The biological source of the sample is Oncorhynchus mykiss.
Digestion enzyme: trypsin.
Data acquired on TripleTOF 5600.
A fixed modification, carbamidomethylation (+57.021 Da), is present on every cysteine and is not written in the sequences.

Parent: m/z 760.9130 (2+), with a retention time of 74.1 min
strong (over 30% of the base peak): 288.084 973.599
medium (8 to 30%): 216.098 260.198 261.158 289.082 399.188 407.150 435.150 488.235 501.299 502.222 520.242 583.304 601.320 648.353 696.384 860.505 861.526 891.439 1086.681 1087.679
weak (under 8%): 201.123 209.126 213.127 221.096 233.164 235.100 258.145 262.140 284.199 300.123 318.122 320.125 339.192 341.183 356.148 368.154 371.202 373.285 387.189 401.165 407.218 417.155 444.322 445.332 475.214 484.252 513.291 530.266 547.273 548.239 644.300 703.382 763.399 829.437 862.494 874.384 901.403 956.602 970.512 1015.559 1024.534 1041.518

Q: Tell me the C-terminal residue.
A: Lysine, symbol K.

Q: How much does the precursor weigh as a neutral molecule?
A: By the relation M = (m/z − 1.00728) × 2, M is 1519.811 Da.

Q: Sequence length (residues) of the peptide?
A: The peptide is 14 residues long.

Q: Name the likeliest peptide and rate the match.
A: DGDFILTESVAILK - almost certain, 99%

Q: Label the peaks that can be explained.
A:
internal SVA 258.145
y2+ 260.198
internal VAI 284.199
b3+ 288.084
internal GDF 320.125
y3+ 373.285
internal ESVA 387.189
b4+ 435.150
y4+ 444.322
a5+ 520.242
b5+ 548.239
y8+ 860.505
y9+ 973.599
y10+ 1086.681

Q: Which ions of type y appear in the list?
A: y2, y3, y4, y8, y9 and y10.

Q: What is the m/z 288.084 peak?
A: The ion b3+ gives the peak at m/z 288.084; it corresponds to the first 3 residues (DGD), charge 1+.

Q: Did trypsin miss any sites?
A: There are none.